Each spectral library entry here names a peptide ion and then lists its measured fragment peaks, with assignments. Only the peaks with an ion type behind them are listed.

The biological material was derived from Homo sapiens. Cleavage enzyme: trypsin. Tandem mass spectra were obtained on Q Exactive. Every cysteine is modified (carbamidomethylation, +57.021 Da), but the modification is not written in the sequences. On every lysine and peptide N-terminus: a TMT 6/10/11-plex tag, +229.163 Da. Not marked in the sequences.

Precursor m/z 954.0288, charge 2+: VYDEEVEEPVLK
136.08 ... 0.10 [Y immonium]; 229.12 ... 0.06 [internal-EV]; 230.17 ... 1.00 [whole tag]; 241.08 ... 0.04 [internal-EE-H2O]; 259.09 ... 0.07 [internal-EE]; 279.10 ... 0.07 [internal-YD]; 301.24 ... 0.23 [a1]; 329.24 ... 0.30 [b1];
376.27 ... 0.41 [y1]; 489.36 ... 0.25 [y2]; 492.30 ... 0.07 [b2]; 607.33 ... 0.46 [b3]; 685.48 ... 0.29 [y4]; 708.37 ... 0.05 [y10++]; 736.37 ... 0.17 [b4]; 796.51 ... 0.05 [y5-H2O];
814.52 ... 0.05 [y5]; 837.42 ... 0.11 [a5]; 865.41 ... 0.29 [b5]; 936.48 ... 0.05 [a6]; 943.57 ... 0.07 [y6]; 964.48 ... 0.16 [b6]; 1065.53 ... 0.04 [a7]; 1093.52 ... 0.14 [b7];
1194.57 ... 0.05 [a8]; 1222.56 ... 0.17 [b8]
Assignment confidence: 0.99

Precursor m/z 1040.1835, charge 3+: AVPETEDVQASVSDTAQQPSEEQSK
159.11 ... 0.06 [internal-SV-CO]; 187.11 ... 0.09 [internal-SV]; 199.07 ... 0.06 [internal-DT-H2O]; 200.10 ... 0.12 [internal-QA]; 217.08 ... 0.09 [internal-DT]; 228.13 ... 0.07 [internal-VQ]; 230.17 ... 0.44 [whole tag]; 273.21 ... 0.10 [a1];
286.10 ... 0.10 [internal-SDT-H2O]; 301.21 ... 0.42 [b1]; 304.11 ... 0.10 [internal-SDT]; 346.12 ... 0.21 [internal-TED]; 372.28 ... 0.17 [a2]; 376.28 ... 0.25 [y1]; 400.28 ... 1.00 [b2]; 463.31 ... 0.30 [y2];
572.22 ... 0.20 [internal-PETED]; 574.34 ... 0.07 [y3-NH3]; 591.37 ... 0.21 [y3]; 626.37 ... 0.35 [b4]; 720.41 ... 0.19 [y4]; 727.42 ... 0.15 [b5]; 856.46 ... 0.17 [b6]; 936.48 ... 0.10 [y6];
971.49 ... 0.90 [b7]; 1015.52 ... 0.05 [y7-H2O]; 1033.53 ... 0.89 [y7]; 1070.55 ... 0.35 [b8]; 1143.58 ... 0.07 [y8-H2O]; 1144.57 ... 0.11 [y8-NH3]; 1161.59 ... 0.07 [y8]; 1198.62 ... 0.12 [b9];
1269.65 ... 0.06 [b10]; 1272.62 ... 0.06 [y9-NH3]
Assignment confidence: 0.99

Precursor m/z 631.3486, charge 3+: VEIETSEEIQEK
199.07 ... 0.08 [internal-SE-H2O]; 217.08 ... 0.09 [internal-SE]; 230.17 ... 0.82 [whole tag]; 301.24 ... 0.09 [a1]; 329.24 ... 0.11 [b1]; 376.27 ... 1.00 [y1]; 458.28 ... 0.37 [b2]; 505.32 ... 0.24 [y2];
571.36 ... 0.28 [b3]; 616.35 ... 0.15 [y3-NH3]; 633.37 ... 0.25 [y3]; 700.41 ... 0.26 [b4]; 783.45 ... 0.07 [b5-H2O]; 801.45 ... 0.12 [b5]; 870.48 ... 0.08 [b6-H2O]; 1017.53 ... 0.08 [b7];
1018.53 ... 0.10 [b7 iso1]; 1146.57 ... 0.08 [b8]
Assignment confidence: 0.99

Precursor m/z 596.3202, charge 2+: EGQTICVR
133.04 ... 0.24 [C(cam) immonium]; 158.09 ... 0.19 [y1-NH3]; 175.12 ... 0.60 [y1]; 230.17 ... 1.00 [whole tag]; 232.11 ... 0.33 [internal-CV-CO]; 257.16 ... 0.10 [y2-NH3]; 260.11 ... 0.11 [internal-CV]; 269.12 ... 0.10 [internal-GQT-H2O];
274.19 ... 0.09 [y2]; 287.13 ... 0.11 [internal-GQT]; 331.22 ... 0.17 [a1]; 359.21 ... 0.24 [b1]; 416.23 ... 0.17 [b2]; 417.19 ... 0.23 [y3-NH3]; 516.30 ... 0.14 [a3]; 544.29 ... 0.51 [b3];
547.30 ... 0.10 [y4]; 617.34 ... 0.21 [a4]; 627.33 ... 0.22 [b4-H2O]; 645.34 ... 0.79 [b4]; 730.43 ... 0.19 [a5]; 758.42 ... 0.27 [b5]; 833.43 ... 0.44 [y7]; 890.46 ... 0.12 [a6];
918.45 ... 0.14 [b6]
Assignment confidence: 0.99